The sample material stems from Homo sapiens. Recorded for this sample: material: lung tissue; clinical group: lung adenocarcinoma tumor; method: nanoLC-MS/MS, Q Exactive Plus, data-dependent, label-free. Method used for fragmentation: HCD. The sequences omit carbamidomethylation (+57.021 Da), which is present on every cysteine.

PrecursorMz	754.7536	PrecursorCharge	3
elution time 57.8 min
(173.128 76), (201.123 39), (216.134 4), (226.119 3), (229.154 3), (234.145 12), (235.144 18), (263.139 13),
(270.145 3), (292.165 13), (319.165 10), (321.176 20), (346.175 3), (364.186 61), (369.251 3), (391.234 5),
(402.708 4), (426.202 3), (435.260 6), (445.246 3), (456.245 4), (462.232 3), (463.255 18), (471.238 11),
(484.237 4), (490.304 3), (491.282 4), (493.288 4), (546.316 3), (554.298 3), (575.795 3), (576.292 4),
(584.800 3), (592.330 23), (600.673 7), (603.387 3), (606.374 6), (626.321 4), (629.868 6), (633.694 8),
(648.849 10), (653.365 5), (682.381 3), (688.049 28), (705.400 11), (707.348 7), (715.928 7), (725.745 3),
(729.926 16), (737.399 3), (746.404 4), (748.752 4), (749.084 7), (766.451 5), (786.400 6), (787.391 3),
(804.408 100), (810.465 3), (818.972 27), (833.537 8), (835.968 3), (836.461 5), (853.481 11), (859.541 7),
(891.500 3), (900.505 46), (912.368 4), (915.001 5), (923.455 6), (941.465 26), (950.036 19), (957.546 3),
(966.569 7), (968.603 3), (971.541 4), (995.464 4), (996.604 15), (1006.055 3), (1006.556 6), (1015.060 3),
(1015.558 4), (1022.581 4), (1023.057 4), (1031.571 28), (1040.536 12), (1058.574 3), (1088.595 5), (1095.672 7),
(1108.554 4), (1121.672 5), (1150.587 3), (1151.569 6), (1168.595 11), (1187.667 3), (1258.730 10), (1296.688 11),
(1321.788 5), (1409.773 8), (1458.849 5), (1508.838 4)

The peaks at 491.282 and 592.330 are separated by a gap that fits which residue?
The distance between the peaks is 101.048, which fits the residue mass of threonine (T), 101.048.

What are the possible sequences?
SIYVYKVLKQVHPDTGISSK, 99%

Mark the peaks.
234.15: y2+, 321.18: y3+, 491.28: y5+, 592.33: y6+, 804.41: y8+, 402.71: y8++, 941.47: y9+, 471.24: y9++, 1040.54: y10+, 1168.60: y11+, 584.80: y11++, 1296.69: y12+, 648.85: y12++, 1409.77: y13+, 1508.84: y14+, 818.97: y15++, 900.51: y16++, 950.04: y17++, 633.69: y17+++, 1031.57: y18++, 688.05: y18+++, 725.75: y19+++, 201.12: b2+, 364.19: b3+, 463.26: b4+, 626.32: b5+, 853.48: b7+, 966.57: b8+, 1321.79: b11+, 1458.85: b12+, 729.93: b12++, 835.97: b14++, 915.00: b16++, 971.54: b17++, 1015.06: b18++, 1058.57: b19++, 216.13: y2-H2O+, 786.40: y8-H2O+, 923.46: y9-H2O+, 462.23: y9-H2O++, 1150.59: y11-H2O+, 1151.57: y11-NH3+, 575.80: y11-H2O++, 576.29: y11-NH3++, 746.40: y14-NH3++, 810.47: y15-NH3++, 891.50: y16-H2O++, 1023.06: y18-NH3++, 346.18: b3-H2O+, 445.25: b4-H2O+, 836.46: b7-NH3+, 1006.06: b18-H2O++, 173.13: a2+, 435.26: a4+, 748.75: prec-H2O+++, 749.08: prec-NH3+++, 235.14: internal YV-CO, 263.14: internal YV, 292.17: internal YK, 391.23: internal VYK, 426.20: internal YVY, 484.24: internal PDTGI, 490.30: internal VYKV, 493.29: internal KQVH, 554.30: internal YVYK, 1006.56: b18-H2O++ isotope, 1015.56: b18++ isotope